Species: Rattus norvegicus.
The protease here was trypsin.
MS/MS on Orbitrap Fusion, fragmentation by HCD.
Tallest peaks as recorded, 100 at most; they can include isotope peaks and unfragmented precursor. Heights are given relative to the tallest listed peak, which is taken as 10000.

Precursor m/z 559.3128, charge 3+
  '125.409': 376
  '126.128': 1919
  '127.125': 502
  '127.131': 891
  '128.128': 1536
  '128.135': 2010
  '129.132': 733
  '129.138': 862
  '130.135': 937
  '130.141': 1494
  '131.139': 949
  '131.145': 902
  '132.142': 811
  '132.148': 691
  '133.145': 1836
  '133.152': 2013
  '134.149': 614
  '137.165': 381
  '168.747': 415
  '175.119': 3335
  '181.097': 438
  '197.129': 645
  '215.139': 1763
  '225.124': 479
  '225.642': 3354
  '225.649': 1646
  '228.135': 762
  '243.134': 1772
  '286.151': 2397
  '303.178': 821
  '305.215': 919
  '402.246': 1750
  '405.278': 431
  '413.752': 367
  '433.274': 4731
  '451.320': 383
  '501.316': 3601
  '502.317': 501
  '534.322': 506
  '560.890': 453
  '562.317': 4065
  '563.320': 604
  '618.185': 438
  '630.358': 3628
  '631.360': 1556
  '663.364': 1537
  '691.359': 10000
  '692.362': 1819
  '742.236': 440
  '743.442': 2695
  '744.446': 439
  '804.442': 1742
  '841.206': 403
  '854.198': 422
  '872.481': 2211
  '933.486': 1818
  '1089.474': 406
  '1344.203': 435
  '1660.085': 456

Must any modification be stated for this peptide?
Yes, the peptide is modified: a TMTpro tag on the N-terminus.

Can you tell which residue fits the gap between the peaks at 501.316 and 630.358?
The residue mass of glutamate (E) is 129.043, which matches the gap of 129.042.

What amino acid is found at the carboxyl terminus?
Arginine, R.

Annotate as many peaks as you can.
126.128 is reporter ion, 127.125 is reporter ion, 127.131 is reporter ion, 128.128 is reporter ion, 128.135 is reporter ion, 129.132 is reporter ion, 129.138 is reporter ion, 130.135 is reporter ion, 130.141 is reporter ion, 131.139 is reporter ion, 131.145 is reporter ion, 132.142 is reporter ion, 132.148 is reporter ion, 133.145 is reporter ion, 133.152 is reporter ion, 134.149 is reporter ion, 175.119 is y1, 215.139 is internal-EI-CO, 225.124 is internal-EI-H2O, 228.135 is internal-VQ, 243.134 is internal-EI, 286.151 is y2-NH3, 303.178 is y2, 305.215 is tag ion, 402.246 is y3, 405.278 is a1, 433.274 is b1, 501.316 is y4, 502.317 is y4 iso1, 534.322 is a2, 562.317 is b2, 563.320 is b2 iso1, 630.358 is y5, 631.360 is y5 iso1, 663.364 is a3, 691.359 is b3, 692.362 is b3 iso1, 743.442 is y6, 744.446 is y6 iso1, 804.442 is b4, 872.481 is y7, 933.486 is b5

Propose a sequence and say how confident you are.
(tmtpro)-QEEIEIEVVQR
Certainty: 0.99
Alternative assignments: n/a

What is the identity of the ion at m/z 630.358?
At m/z 630.358 the ion is y5, which denotes the last 5 residues (EVVQR), charge 1+.

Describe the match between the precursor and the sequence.
The deviation from the calculated m/z of 559.3110 is +3.1 ppm.

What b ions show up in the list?
b1, b2, b3, b4 and b5.